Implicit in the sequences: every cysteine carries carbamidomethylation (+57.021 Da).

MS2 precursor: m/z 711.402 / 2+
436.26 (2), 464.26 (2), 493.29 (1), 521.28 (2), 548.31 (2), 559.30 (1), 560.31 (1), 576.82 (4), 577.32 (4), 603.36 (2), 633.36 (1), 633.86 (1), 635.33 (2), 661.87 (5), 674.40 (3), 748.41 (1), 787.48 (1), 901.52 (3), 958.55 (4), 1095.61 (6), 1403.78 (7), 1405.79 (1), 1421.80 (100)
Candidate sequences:
1. VGLGHGNLAAMLLR [99%]
Elemental formula: C62H108N20O16S
Share of listed intensity explained: 94%
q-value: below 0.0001
Protein match: GGGtGRT protein (Amuc_1903, B2UNK1)
Taxon: Akkermansia muciniphila
Measured neutral mass: 1420.789 Da
Ions assigned: y5 (603.36); y6 +A (674.40); y7 +L (787.48); y8 +N (901.52); y9 +G (958.55); y10 +H (1095.61); y10 2+ (548.31); y11 2+ +G (576.82); y12 2+ +L (633.36); y13 2+ +G (661.87); b5 (464.26); b6 +G (521.28); b7 +N (635.33); b8 +L (748.41); b12-NH3 2+ (559.30); a5 (436.26); a6 (493.29); prec (1421.80); y11 2+ isotope (577.32); y12 2+ isotope (633.86)

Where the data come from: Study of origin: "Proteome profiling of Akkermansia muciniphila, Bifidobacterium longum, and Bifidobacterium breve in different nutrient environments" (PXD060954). Origin (species): Akkermansia muciniphila ATCC BAA-835. Conditions of this sample: strain: ATCC BAA-835; treatment: monoculture; medium: BHI base medium; material: cell pellet; time: 24 h. The proteins had been digested by trypsin. Acquisition instrument: timsTOF Pro.